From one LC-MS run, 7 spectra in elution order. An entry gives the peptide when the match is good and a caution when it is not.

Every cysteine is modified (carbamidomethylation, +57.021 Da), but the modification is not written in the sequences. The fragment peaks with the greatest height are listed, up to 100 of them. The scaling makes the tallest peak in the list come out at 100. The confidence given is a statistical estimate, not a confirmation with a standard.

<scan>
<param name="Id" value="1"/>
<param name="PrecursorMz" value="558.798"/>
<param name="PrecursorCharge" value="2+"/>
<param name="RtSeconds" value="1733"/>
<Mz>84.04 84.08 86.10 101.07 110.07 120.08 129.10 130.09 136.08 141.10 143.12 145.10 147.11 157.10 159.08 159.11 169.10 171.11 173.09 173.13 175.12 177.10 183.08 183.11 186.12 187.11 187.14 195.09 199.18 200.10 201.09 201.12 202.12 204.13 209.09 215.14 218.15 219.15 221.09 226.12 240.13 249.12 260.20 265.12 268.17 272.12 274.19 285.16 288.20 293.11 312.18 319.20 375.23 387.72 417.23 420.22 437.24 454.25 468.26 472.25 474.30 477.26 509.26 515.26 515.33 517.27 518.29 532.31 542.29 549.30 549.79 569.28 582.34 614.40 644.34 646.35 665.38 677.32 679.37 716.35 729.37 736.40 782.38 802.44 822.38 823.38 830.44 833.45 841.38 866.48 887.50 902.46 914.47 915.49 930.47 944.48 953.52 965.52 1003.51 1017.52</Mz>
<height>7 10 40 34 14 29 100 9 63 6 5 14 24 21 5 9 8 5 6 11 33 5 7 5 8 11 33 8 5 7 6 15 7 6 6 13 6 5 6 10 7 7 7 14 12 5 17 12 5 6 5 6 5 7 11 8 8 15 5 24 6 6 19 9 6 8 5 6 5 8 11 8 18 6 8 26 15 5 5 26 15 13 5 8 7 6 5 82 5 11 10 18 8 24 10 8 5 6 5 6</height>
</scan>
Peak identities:
ion	m/z
y1 +R	175.12
y2 +L	288.20
y4 +FF	582.34
y6^2+ +KM(+31.99)	437.24
y8 +SG	1017.52
y8^2+	509.26
b2 +VS	187.11
b2-H2O	169.10
b3-H2O	226.12
a2	159.11
prec-H2O^2+	549.79
immonium K-NH3	84.08
immonium L/I	86.10
immonium F	120.08
Putative peptide: VSGKM(+31.99)FFLR (medium, 75%); alternatively something unlisted (very low, 25%)
Measured neutral mass: 1115.581 Da

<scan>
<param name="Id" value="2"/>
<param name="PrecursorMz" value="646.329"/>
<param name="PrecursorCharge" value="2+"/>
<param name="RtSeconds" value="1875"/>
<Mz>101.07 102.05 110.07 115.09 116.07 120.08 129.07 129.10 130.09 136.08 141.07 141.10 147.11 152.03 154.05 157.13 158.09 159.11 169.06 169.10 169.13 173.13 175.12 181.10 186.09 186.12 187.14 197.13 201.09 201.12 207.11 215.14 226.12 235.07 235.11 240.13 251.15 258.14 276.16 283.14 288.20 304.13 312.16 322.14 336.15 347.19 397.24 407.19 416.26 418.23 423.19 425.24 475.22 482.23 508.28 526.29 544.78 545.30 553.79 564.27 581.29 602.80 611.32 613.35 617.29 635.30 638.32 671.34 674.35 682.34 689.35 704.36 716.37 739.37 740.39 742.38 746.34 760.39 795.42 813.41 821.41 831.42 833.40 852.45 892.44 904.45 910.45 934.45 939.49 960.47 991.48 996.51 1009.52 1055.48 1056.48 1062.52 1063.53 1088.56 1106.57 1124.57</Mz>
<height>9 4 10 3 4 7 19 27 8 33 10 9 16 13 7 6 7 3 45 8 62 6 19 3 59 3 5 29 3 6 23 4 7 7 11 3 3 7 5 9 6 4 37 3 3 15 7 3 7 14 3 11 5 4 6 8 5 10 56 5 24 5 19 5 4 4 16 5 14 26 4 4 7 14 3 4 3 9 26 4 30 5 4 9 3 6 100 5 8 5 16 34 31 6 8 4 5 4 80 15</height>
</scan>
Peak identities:
ion	m/z
y1 +K	147.11
y2 +E	276.16
y3 +A	347.19
y4 +A	418.23
y5 +Y	581.29
y6 +T	682.34
y7 +L	795.42
y8 +D	910.45
y9 +V	1009.52
y10 +P	1106.57
y10^2+	553.79
b2 +GQ	186.09
b3 +P	283.14
y1-H2O	129.10
y1-NH3	130.09
y2-H2O	258.14
y5-NH3	564.27
y8-H2O	892.44
y10-H2O	1088.56
y10-H2O^2+	544.78
b2-NH3	169.06
a2	158.09
internal-PV-CO	169.13
internal-LT-CO	187.14
internal-PV	197.13
internal-AE	201.09
internal-YA-CO	207.11
internal-LT	215.14
internal-QP	226.12
internal-YA	235.11
internal-PVD	312.16
internal-TYA	336.15
internal-TYAA	407.19
internal-PVDL	425.24
internal-PVDLT	526.29
internal-PVDLTY	689.35
immonium Q	101.07
immonium E	102.05
immonium Y	136.08
Putative peptide: GQPVDLTYAAEK (high, 99%)
Monoisotopic mass: 1290.6456 Da
Measured neutral mass: 1290.643 Da

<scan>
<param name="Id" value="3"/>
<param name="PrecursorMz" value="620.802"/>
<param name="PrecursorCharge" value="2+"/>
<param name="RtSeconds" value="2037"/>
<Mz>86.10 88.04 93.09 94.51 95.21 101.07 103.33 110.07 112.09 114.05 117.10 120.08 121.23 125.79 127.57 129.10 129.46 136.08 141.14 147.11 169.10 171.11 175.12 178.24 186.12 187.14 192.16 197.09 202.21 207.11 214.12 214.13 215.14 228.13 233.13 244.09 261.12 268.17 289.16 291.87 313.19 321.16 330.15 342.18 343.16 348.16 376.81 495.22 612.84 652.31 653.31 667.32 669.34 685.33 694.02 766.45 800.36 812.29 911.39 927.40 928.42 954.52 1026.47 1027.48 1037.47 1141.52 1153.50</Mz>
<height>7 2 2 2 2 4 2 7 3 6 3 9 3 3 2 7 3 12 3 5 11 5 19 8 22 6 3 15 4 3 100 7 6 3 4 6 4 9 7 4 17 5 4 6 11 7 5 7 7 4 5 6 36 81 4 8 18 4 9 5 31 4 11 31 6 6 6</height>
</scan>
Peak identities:
ion	m/z
y1 +R	175.12
y5	685.33
y6 +D	800.36
y7 +Q	928.42
y8 +V	1027.48
y9 +N	1141.52
b2 +VN	214.12
b3 +V	313.19
y5-H2O	667.32
y7-NH3	911.39
b2-NH3	197.09
a2	186.12
internal-VQ	228.13
internal-QD	244.09
internal-NVQ	342.18
internal-VQD	343.16
immonium D	88.04
immonium Q	101.07
immonium R-NH3	112.09
immonium F	120.08
immonium Y	136.08
Putative peptide: VNVQDP(+15.99)YSFR (medium, 65%); alternatively something unlisted (very low, 35%)
Measured neutral mass: 1239.589 Da

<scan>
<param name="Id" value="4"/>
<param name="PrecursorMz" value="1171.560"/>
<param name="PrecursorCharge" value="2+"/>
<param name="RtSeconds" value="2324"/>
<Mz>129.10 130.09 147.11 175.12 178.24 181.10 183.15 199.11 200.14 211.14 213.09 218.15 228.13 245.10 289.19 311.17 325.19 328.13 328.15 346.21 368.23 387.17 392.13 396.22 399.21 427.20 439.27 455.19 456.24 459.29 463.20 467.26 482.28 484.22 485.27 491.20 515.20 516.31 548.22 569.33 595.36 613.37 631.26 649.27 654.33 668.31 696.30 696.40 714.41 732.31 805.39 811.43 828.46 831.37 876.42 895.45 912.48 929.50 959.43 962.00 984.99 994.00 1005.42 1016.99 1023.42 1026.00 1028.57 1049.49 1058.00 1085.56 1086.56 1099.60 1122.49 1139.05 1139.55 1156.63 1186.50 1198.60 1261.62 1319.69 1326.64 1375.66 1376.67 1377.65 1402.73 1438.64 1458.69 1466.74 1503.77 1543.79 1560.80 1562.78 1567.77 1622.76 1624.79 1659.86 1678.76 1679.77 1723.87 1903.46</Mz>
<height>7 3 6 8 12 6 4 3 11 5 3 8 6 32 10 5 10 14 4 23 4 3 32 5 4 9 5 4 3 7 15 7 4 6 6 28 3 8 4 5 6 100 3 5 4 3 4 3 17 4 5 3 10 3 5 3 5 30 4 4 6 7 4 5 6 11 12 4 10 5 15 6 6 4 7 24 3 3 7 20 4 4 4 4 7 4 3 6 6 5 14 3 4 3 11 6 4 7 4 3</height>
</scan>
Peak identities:
ion	m/z
y1 +K	147.11
y2 +A	218.15
y3 +A	289.19
y4 +G	346.21
y5 +L	459.29
y6 +G	516.31
y7 +P	613.37
y8 +T	714.41
y9 +N	828.46
y10 +T	929.50
y11 +V	1028.57
y12 +A	1099.60
y13 +G	1156.63
y14 +Y	1319.69
y15 +M(+15.99)	1466.74
y16 +T	1567.77
y17 +G	1624.79
y18 +V	1723.87
y21^2+ +PMM(+31.99)	1058.00
b2 +NL	228.13
b3 +P	325.19
b9	1023.42
b10 +Y	1186.50
y1-H2O	129.10
y1-NH3	130.09
y8-H2O	696.40
y9-NH3	811.43
y10-NH3	912.48
y15-CH4SO	1402.73
y16-CH4SO	1503.77
y17-CH4SO	1560.80
y18-CH4SO	1659.86
y21-CH4SO^2+	1026.00
b9-CH4SO	959.43
b9-H2O	1005.42
b10-CH4SO	1122.49
a2	200.14
prec-CH4SO^2+	1139.55
internal-TP-H2O	181.10
internal-LP-CO	183.15
internal-TP	199.11
internal-LP	211.14
internal-PMM(+31.99)	392.13
internal-PGLGA	396.22
internal-PGLGAA	467.26
internal-PMM(+31.99)V	491.20
internal-PMM(+31.99)VG	548.22
internal-PMM(+31.99)VGT	649.27
Putative peptide: NLPMM(+31.99)VGTM(+15.99)YGAVTNTPGLGAAK (low, 60%); alternatively NLPM(+31.99)MVGTM(+15.99)YGAVTNTPGLGAAK (very low, 30%)
The doubt is over which residue is modified.
Measured neutral mass: 2341.105 Da

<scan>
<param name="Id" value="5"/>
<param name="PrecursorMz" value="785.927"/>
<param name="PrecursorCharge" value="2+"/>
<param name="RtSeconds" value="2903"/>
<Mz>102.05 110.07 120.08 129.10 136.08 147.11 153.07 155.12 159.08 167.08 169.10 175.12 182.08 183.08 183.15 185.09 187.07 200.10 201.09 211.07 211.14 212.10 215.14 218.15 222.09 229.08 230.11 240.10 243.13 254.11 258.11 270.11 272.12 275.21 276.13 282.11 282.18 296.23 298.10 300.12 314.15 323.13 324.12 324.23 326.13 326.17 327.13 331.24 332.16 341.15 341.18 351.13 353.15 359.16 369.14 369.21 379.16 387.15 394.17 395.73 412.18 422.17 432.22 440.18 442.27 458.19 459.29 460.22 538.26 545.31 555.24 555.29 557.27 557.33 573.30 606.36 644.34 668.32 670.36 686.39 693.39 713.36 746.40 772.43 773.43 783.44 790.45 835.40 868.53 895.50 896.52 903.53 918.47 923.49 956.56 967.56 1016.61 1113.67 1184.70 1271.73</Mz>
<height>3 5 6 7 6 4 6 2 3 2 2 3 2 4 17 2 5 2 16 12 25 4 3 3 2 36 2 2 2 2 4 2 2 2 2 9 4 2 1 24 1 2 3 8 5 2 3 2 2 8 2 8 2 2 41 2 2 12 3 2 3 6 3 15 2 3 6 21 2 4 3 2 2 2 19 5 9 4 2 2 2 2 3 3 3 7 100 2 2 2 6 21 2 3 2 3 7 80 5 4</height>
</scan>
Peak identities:
ion	m/z
y1 +K	147.11
y2 +A	218.15
y3 +I	331.24
y4 +Q	459.29
y5 +F	606.36
y6 +S	693.39
y7 +P	790.45
y7^2+	395.73
y8 +I	903.53
y9 +I	1016.61
y10 +P	1113.67
y10^2+	557.33
y11 +A	1184.70
y12 +S	1271.73
b2 +(+42.01)-GE	229.08
b3 +A	300.12
b4 +S	387.15
b5 +A	458.19
b6 +P	555.24
b7 +I	668.32
y1-H2O	129.10
y4-NH3	442.27
y7-H2O	772.43
b2-H2O	211.07
b3-H2O	282.11
b4-H2O	369.14
b5-H2O	440.18
a2	201.09
a3	272.12
a4	359.16
internal-AS	159.08
internal-PS-H2O	167.08
internal-AP	169.10
internal-PI-CO	183.15
internal-PS	185.09
internal-PI	211.14
internal-ASA-H2O	212.10
internal-ASA	230.11
internal-FQ	276.13
internal-API	282.18
internal-PSF-H2O	314.15
internal-PII	324.23
internal-PSF	332.16
internal-SAPI	369.21
internal-PSFQ	460.22
internal-PSFQI	573.30
internal-PSFQIA	644.34
immonium E	102.05
immonium F	120.08
Putative peptide: (+42.01)-GEASAPIIPSFQIAK (fairly high, 90%)
Monoisotopic mass: 1569.8403 Da
Measured neutral mass: 1569.839 Da

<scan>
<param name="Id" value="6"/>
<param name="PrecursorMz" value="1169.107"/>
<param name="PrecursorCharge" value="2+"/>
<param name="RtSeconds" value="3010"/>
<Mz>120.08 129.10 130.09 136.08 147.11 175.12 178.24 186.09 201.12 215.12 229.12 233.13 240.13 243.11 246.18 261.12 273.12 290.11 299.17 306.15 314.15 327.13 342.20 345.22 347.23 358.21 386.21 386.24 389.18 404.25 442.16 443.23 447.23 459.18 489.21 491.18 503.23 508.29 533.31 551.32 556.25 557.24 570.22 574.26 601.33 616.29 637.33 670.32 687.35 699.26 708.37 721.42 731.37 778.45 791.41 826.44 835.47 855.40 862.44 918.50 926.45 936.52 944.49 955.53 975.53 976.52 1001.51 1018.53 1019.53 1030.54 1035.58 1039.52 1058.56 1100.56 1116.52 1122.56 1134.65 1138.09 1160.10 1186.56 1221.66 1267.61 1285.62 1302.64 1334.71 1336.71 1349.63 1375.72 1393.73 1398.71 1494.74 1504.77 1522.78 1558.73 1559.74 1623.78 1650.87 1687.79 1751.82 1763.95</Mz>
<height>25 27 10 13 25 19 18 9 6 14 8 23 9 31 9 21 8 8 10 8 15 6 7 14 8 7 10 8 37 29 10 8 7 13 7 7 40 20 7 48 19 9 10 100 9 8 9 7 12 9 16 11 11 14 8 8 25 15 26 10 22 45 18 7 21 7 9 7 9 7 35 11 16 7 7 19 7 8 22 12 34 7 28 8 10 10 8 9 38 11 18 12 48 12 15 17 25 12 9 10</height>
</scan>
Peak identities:
ion	m/z
y1 +K	147.11
y2 +V	246.18
y3 +T	347.23
y4 +G	404.25
y5 +F	551.32
y7 +GI	721.42
y8 +G	778.45
y9 +G	835.47
y10 +T	936.52
y11 +V	1035.58
y12 +V	1134.65
y14 +DS	1336.71
y15 +G	1393.73
y16 +E	1522.78
y17 +K	1650.87
y18 +L	1763.95
b2 +(+42.01)-AF	261.12
b3 +Q	389.18
b4 +N	503.23
b5 +A	574.26
b6 +L	687.35
b8 +KE	944.49
b9 +G	1001.51
b10 +D	1116.52
b12 +SV	1302.64
y1-H2O	129.10
y1-NH3	130.09
y4-H2O	386.24
y5-H2O	533.31
y10-H2O	918.50
y15-H2O	1375.72
y16-H2O	1504.77
y21-NH3^2+	1030.54
b2-H2O	243.11
b5-H2O	556.25
b5-NH3	557.24
b6-NH3	670.32
a2	233.13
prec-H2O^2+	1160.10
internal-NA	186.09
internal-VT	201.12
internal-TGGG	273.12
internal-NAL	299.17
internal-FGT	306.15
internal-QNA	314.15
immonium F	120.08
Putative peptide: (+42.01)-AFQNALKEGDSVVTGGGIFGTVK (fairly high, 90%)
Monoisotopic mass: 2336.2012 Da
Organism: Prevotella intermedia
Measured neutral mass: 2336.199 Da

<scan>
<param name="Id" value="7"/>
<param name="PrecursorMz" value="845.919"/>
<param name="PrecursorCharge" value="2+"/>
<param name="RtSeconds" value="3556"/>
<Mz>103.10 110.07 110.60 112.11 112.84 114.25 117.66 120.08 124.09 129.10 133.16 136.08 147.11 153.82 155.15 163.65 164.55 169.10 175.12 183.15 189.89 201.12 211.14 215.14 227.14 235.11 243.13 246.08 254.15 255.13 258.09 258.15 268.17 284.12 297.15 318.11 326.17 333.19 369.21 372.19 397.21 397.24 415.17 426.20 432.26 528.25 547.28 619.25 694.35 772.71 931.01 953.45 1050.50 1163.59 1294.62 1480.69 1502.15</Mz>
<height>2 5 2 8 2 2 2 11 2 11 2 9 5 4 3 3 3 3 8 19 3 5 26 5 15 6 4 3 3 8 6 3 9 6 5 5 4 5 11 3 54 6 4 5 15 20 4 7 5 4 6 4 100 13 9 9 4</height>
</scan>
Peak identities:
ion	m/z
y1 +R	175.12
y3 +SA	333.19
y4 +V	432.26
y5 +D	547.28
y6 +F	694.35
y8 +CV	953.45
y9 +P	1050.50
y10 +L	1163.59
y11 +M	1294.62
y13 +GE	1480.69
b2 +(+26.02)-IA	211.14
b3 +G	268.17
b4 +E	397.21
b5 +M	528.25
a1	112.11
a2	183.15
a4	369.21
internal-PC	258.09
internal-VSA	258.15
internal-GEM	318.11
internal-PCVFD	619.25
immonium F	120.08
Putative peptide: (+26.02)-IAGEMLPCVFDVSAR (fairly high, 90%)
Monoisotopic mass: 1689.8218 Da
Measured neutral mass: 1689.823 Da

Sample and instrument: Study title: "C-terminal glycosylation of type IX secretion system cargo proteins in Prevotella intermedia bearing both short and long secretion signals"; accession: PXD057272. The material is from Prevotella intermedia ATCC 25611 = DSM 20706. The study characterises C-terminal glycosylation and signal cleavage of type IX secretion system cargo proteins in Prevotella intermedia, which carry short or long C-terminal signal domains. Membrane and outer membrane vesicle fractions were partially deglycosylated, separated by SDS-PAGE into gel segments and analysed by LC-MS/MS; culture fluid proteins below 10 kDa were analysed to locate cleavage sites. The sample: strain: ATCC 25611; medium: brain-heart infusion and tryptic soy broth with hemin, vitamin K and cysteine; time: 24 h growth. Protease for the digest: trypsin. Source instrument: Orbitrap Fusion Lumos.